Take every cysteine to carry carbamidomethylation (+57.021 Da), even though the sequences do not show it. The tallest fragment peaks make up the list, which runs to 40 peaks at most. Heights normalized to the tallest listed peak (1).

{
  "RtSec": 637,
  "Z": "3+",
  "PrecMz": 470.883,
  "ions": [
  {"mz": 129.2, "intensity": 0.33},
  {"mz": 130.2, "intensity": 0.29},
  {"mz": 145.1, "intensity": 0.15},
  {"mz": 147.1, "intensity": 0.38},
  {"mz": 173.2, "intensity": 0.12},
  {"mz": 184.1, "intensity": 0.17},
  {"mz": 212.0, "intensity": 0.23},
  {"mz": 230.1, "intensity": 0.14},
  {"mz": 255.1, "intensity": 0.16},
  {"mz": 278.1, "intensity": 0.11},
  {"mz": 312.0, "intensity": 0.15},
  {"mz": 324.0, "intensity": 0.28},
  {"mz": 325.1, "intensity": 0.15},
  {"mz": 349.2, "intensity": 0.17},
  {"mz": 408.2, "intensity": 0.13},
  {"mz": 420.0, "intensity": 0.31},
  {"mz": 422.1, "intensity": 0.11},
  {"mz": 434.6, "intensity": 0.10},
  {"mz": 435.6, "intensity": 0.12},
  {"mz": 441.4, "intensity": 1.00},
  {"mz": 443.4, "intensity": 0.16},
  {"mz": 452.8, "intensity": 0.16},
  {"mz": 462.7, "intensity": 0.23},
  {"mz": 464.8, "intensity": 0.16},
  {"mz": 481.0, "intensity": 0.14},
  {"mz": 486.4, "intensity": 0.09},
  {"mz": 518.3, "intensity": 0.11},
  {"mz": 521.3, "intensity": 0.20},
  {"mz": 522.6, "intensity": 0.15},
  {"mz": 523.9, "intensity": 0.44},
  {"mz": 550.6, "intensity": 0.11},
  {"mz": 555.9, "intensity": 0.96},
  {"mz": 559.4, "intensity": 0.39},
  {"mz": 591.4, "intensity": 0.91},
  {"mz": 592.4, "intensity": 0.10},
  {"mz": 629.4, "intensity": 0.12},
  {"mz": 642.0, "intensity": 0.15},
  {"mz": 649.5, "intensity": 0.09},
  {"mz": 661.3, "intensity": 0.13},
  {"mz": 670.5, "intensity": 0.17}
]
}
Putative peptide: AGTAGEM[Oxidation]QKGDAMK (confidence 99%)
Molecular formula: C55H95N17O22S2 | Calculated monoisotopic mass: 1409.6279 Da | Matched intensity: 43% | Backbone bonds with an ion: 10 of 13 | Observed mass: 1409.627 Da | Order not shown by the fragments: G5-E6, M7-Q8, G10-D11
Ion assignments: 555.9: y10^2; 591.4: y11^2; 147.1: y1; 129.2: b2 or y1-H2O; 212.0: b3-H2O; 462.7: y8^2; 521.3: y5; 349.2: y3; 670.5: y13^2; 642.0: y12^2; 230.1: b3; 278.1: y2; 649.5: y6

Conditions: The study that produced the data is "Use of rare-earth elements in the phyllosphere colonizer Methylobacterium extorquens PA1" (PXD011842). The sample was sourced from Methylorubrum extorquens PA1. Conditions of this sample: strain: PA1; material: bacterial cells. Digestion was done with trypsin. These are HCD spectra acquired on Orbitrap Fusion. MS2 resolution: low (0.5 m/z tolerance).